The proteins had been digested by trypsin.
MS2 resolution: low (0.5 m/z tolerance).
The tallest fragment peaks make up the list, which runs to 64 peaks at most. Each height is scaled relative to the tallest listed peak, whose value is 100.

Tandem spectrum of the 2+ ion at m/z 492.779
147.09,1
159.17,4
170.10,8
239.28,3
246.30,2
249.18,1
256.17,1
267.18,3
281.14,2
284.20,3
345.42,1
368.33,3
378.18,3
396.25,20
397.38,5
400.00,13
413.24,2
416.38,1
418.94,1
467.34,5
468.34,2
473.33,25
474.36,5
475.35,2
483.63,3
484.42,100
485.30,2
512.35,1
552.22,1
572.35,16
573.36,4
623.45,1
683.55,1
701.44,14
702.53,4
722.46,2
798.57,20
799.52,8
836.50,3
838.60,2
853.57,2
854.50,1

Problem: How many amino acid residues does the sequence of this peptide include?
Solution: The peptide has 9 residues.

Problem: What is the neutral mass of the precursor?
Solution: It comes to 983.543 Da, via (m/z − 1.00728) × 2.

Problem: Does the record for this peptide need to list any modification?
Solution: The answer is no.

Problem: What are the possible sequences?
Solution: WPEVGAVVK (firm, 99%)

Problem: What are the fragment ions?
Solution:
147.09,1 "none"
159.17,4 "none"
170.10,8 "none"
239.28,3 "none"
246.30,2 "none"
249.18,1 "none"
256.17,1 "none"
267.18,3 "b2-NH3"
281.14,2 "none"
284.20,3 "b2"
345.42,1 "none"
368.33,3 "none"
378.18,3 "none"
396.25,20 "none"
397.38,5 "none"
400.00,13 "y8^2"
413.24,2 "none"
416.38,1 "none"
418.94,1 "none"
467.34,5 "none"
468.34,2 "none"
473.33,25 "y5"
474.36,5 "y5 M+1"
475.35,2 "none"
483.63,3 "none"
484.42,100 "none"
485.30,2 "none"
512.35,1 "none"
552.22,1 "none"
572.35,16 "y6"
573.36,4 "y6 M+1"
623.45,1 "none"
683.55,1 "none"
701.44,14 "y7"
702.53,4 "y7 M+1"
722.46,2 "none"
798.57,20 "y8"
799.52,8 "y8 M+1"
836.50,3 "none"
838.60,2 "b8"
853.57,2 "none"
854.50,1 "none"

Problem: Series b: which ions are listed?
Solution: b2 and b8.